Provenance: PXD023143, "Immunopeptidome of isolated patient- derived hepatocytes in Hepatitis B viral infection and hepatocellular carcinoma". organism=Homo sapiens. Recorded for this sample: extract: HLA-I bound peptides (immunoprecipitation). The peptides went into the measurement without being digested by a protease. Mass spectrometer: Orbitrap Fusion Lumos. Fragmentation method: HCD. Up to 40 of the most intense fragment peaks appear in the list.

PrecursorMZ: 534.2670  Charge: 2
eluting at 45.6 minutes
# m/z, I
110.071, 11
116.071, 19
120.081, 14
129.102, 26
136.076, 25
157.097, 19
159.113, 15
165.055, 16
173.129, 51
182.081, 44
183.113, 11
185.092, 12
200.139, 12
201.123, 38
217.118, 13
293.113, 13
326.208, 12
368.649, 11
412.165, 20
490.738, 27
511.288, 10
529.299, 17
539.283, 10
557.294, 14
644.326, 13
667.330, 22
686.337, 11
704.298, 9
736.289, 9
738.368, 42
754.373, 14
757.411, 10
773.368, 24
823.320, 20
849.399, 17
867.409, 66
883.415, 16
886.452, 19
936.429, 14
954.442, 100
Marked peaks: y1 +Y = 182.081, y5 = 667.330, y6 +A = 738.368, y7 +E = 867.409, y8 +S = 954.442, b2 +LS = 201.123, b5 +EAK = 529.299, b7 +LD = 757.411, b8 +E = 886.452, y2-H2O = 293.113, y7-H2O = 849.399, y8-H2O = 936.429, b2-H2O = 183.113, b5-H2O = 511.288, a2 = 173.129, internal-AK = 200.139, Y immonium = 136.076
Peptide candidates:
1) LSEAKLDEY (almost certain)
Mods: none | Molecular formula: C47H74N10O18 | Matched intensity: 59% | Protein: REST corepressor 1 (RCOR1, Q9UKL0) | Location: 144-152 | Taxon: Homo sapiens | Neutral mass: 1066.519 Da | Stretches of unproven order: L6-D7